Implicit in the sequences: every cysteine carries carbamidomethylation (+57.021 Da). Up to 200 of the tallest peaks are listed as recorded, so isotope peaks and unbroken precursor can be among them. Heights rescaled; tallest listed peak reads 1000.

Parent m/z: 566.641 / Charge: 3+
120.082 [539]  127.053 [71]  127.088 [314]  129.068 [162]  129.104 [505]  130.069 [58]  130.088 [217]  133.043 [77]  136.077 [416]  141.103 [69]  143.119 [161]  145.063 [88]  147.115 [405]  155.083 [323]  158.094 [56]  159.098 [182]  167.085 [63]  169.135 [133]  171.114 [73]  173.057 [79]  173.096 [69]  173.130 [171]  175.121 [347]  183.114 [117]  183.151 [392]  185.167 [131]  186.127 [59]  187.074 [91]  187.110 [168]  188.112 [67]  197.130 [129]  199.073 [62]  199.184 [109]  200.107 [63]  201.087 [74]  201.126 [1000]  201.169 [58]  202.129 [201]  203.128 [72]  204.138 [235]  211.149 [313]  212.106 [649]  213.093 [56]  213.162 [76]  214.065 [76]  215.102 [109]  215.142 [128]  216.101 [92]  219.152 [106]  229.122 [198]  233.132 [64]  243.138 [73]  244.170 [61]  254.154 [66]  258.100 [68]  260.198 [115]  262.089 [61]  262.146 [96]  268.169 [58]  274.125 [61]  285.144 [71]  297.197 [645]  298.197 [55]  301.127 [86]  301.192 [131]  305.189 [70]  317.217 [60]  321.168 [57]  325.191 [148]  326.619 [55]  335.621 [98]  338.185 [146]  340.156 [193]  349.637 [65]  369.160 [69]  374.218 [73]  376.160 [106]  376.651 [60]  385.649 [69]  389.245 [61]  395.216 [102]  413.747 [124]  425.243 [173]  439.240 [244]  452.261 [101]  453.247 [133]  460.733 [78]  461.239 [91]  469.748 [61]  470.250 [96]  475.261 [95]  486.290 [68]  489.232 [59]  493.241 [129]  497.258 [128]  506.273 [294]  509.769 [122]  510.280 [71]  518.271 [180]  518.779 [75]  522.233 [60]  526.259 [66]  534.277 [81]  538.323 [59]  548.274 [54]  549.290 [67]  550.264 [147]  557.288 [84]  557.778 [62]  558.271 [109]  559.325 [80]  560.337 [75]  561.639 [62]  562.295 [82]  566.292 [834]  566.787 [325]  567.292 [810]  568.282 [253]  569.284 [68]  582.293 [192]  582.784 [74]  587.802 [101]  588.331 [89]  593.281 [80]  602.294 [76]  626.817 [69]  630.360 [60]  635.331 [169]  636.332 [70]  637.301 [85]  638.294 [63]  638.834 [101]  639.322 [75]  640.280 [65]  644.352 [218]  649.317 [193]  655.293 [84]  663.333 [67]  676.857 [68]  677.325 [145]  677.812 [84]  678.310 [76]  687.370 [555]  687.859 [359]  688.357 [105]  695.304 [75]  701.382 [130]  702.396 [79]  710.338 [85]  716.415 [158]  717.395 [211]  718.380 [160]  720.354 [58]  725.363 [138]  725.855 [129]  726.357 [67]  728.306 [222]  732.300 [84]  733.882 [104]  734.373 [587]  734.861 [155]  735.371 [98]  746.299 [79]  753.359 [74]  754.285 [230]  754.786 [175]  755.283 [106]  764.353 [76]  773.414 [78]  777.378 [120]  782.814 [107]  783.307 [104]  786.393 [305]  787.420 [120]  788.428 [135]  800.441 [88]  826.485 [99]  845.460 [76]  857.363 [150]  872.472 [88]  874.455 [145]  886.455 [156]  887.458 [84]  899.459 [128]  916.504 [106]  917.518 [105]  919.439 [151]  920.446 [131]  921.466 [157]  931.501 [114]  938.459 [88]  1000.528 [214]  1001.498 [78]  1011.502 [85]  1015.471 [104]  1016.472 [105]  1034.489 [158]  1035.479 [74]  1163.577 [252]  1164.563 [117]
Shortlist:
* GPGLPLYTLHSSVNDK (99%)
Formula: C76H120N20O24 | Calculated monoisotopic mass: 1696.8784 Da | Explained intensity: 22% | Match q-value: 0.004 | Protein: Dipeptidyl peptidase 4 (DPP4, P27487) | Protein's organism: Homo sapiens | Cleavage: one end was not made by the enzyme | Order taken from the database: G1-P2, V13-N14
Peak labels: 147.115 y1 | 262.146 y2 | 475.261 y4 | 562.295 y5 | 649.317 y6 | 786.393 y7 | 899.459 y8 | 1000.528 y9 | 1163.577 y10 | 582.293 y10²⁺ | 638.834 y11²⁺ | 687.370 y12²⁺ | 155.083 b2 | 212.106 b3 | 325.191 b4 | 129.104 y1-H2O | 130.088 y1-NH3 | 229.122 y4-H2O²⁺ | 127.088 a2 | 297.197 a4 | 268.169 int(PGL) | 338.185 int(LHS) | 136.077 Y immonium | 298.197 a4 iso1

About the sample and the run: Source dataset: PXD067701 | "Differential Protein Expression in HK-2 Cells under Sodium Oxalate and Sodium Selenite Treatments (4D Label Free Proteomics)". The sample derives from Homo sapiens. The peptides come from proteins digested with trypsin. Recorded with HCD fragmentation (instrument: Q Exactive).